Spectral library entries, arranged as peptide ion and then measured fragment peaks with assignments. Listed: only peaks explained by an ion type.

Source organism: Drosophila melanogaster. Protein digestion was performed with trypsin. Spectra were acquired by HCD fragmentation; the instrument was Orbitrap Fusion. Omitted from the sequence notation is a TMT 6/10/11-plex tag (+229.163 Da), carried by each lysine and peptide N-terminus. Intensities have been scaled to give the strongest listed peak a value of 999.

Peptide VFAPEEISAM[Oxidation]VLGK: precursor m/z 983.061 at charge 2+
120.081	20 immonium F
227.102	77 internal-PE
230.170	999 cleaved tag
301.243	408 a(1)
329.238	641 b(1)
356.145	125 internal-PEE
376.275	302 y(1)
433.296	377 y(2)
448.311	146 a(2)
469.228	69 internal-PEEI
476.306	739 b(2)
519.348	171 a(3)
546.381	292 y(3)
547.343	702 b(3)
556.260	21 internal-PEEIS
627.297	46 internal-PEEISA
645.448	164 y(4)
728.486	164 y(5)-CH4SO
773.439	99 b(5)
792.482	22 y(5)
799.523	90 y(6)-CH4SO
874.486	58 a(6)
886.555	217 y(7)-CH4SO
902.481	268 b(6)
950.554	47 y(7)
951.060	491 p-CH4SO 2+
999.640	83 y(8)-CH4SO
1015.565	124 b(7)
1102.597	83 b(8)
1128.677	59 y(9)-CH4SO
1155.620	45 b(9)-H2O
1173.635	94 b(9)
1256.668	65 b(10)-CH4SO
1354.774	326 y(11)-CH4SO
1418.771	58 y(11)
1425.809	63 y(12)-CH4SO
1468.821	51 b(12)-CH4SO
1572.879	55 y(13)-CH4SO
1573.881	69 y(13)-CH4SO M+1
Est. probability: 99%

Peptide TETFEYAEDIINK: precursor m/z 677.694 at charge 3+
120.081	68 immonium F
136.076	489 immonium Y
173.092	34 internal-AE-CO
201.087	101 internal-AE
201.123	60 internal-DI-CO
207.113	57 internal-YA-CO
227.066	40 internal-ED-H2O
229.118	16 internal-DI
230.170	296 cleaved tag
235.108	72 internal-YA
245.077	68 internal-ED
277.118	26 internal-FE
298.103	20 internal-AED-H2O
316.114	110 internal-AED
331.218	44 b(1)
364.150	29 internal-EYA
376.276	281 y(1)
432.266	20 a(2)
460.261	119 b(2)
472.308	16 y(2)-H2O
473.292	105 y(2)-NH3
479.178	46 internal-YAED
490.319	863 y(2)
533.314	28 a(3)
543.298	54 b(3)-H2O
561.309	245 b(3)
585.393	12 y(3)-H2O
586.376	36 y(3)-NH3
603.403	637 y(3)
680.383	69 a(4)
690.367	36 b(4)-H2O
708.378	277 b(4)
716.488	93 y(4)
809.426	130 a(5)
819.410	18 b(5)-H2O
831.515	91 y(5)
837.420	999 b(5)
960.558	37 y(6)
972.489	58 a(6)
982.473	16 b(6)-H2O
1000.484	243 b(6)
1031.595	13 y(7)
1071.521	79 b(7)
1200.564	23 b(8)
1201.568	28 b(8) M+1
1315.591	153 b(9)
1316.594	201 b(9) M+1
Est. probability: 99%

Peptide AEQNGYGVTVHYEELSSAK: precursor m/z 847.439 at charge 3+
136.076	378 immonium Y
209.140	65 internal-VH-CO
230.170	694 cleaved tag
237.135	115 internal-VH
240.134	207 internal-GVT-H2O
258.145	107 internal-GVT
273.135	293 internal-HY-CO
273.212	91 a(1)
293.113	89 internal-YE
301.130	348 internal-HY
301.207	165 b(1)
338.182	98 internal-TVH
376.276	555 y(1)
402.255	75 a(2)
412.162	205 internal-HYE-H2O
422.156	82 internal-YEE
430.172	96 internal-HYE
430.250	282 b(2)
447.313	381 y(2)
534.345	538 y(3)
558.309	272 b(3)
559.215	141 internal-HYEE
621.377	999 y(4)
646.838	111 y(9) 2+
647.340	113 y(9) 2+ M+1
672.352	299 b(4)
693.355	189 b(11) 2+
693.856	223 b(11) 2+ M+1
729.374	725 b(5)
734.462	530 y(5)
839.408	101 b(13) 2+
839.910	142 b(13) 2+ M+1
845.494	88 y(6)-H2O
863.505	414 y(6)
864.443	212 a(6)
892.437	585 b(6)
903.929	72 b(14) 2+
904.431	145 b(14) 2+ M+1
932.432	92 b(7)-NH3
949.459	957 b(7)
974.537	117 y(7)-H2O
992.547	579 y(7)
1020.533	174 a(8)
1048.527	458 b(8)
1131.564	342 b(9)-H2O
1149.575	527 b(9)
1155.610	490 y(8)
1220.649	95 a(10)
1230.634	140 b(10)-H2O
1231.636	147 b(10)-H2O M+1
1248.644	324 b(10)
1292.670	139 y(9)
1293.673	151 y(9) M+1
Est. probability: 99%

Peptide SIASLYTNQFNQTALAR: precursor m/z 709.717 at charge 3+
120.081	74 immonium F
136.076	576 immonium Y
175.119	272 y(1)
216.098	83 internal-TN
229.129	51 y(2)-NH3
230.170	251 cleaved tag
243.109	98 internal-NQ
246.156	130 y(2)
317.202	100 b(1)
359.240	109 y(3)
402.291	67 a(2)
430.276	97 y(4)
430.287	111 b(2)
501.323	345 b(3)
531.325	233 y(5)
560.360	82 a(4)
570.345	317 b(4)-H2O
588.355	999 b(4)
642.357	62 y(6)-NH3
659.383	173 y(6)
673.444	202 a(5)
683.429	274 b(5)-H2O
701.440	969 b(5)
756.399	88 y(7)-NH3
773.427	527 y(7)
836.508	83 a(6)
864.503	388 b(6)
903.469	50 y(8)-NH3
920.495	488 y(8)
947.540	97 b(7)-H2O
965.551	110 b(7)
1031.527	97 y(9)-NH3
1048.553	135 y(9)
1079.594	50 b(8)
1145.569	53 y(10)-NH3
1162.596	124 y(10)
1263.644	77 y(11)
Est. probability: 99%

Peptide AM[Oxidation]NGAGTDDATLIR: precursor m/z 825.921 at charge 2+
158.092	48 y(1)-NH3
175.119	367 y(1)
230.170	556 cleaved tag
271.176	92 y(2)-NH3
273.212	219 a(1)
288.203	90 y(2)
301.207	252 b(1)
384.243	89 b(2)-CH4SO
384.260	53 y(3)-NH3
401.287	47 y(3)
485.307	41 y(4)-NH3
498.286	87 b(3)-CH4SO
555.308	70 b(4)-CH4SO
573.371	651 y(5)
626.345	117 b(5)-CH4SO
683.367	46 b(6)-CH4SO
688.398	367 y(6)
690.342	108 b(5)
784.412	43 b(7)-CH4SO
785.411	85 y(7)-H2O
793.919	999 p-CH4SO 2+
803.424	97 y(7)
899.440	173 b(8)-CH4SO
961.489	79 y(9)
1014.467	218 b(9)-CH4SO
1032.531	47 y(10)
1078.463	51 b(9)
1085.504	52 b(10)-CH4SO
1089.551	107 y(11)
1186.555	105 b(11)-CH4SO
1203.594	110 y(12)
1286.629	151 y(13)-CH4SO
1299.642	44 b(12)-CH4SO
Est. probability: 99%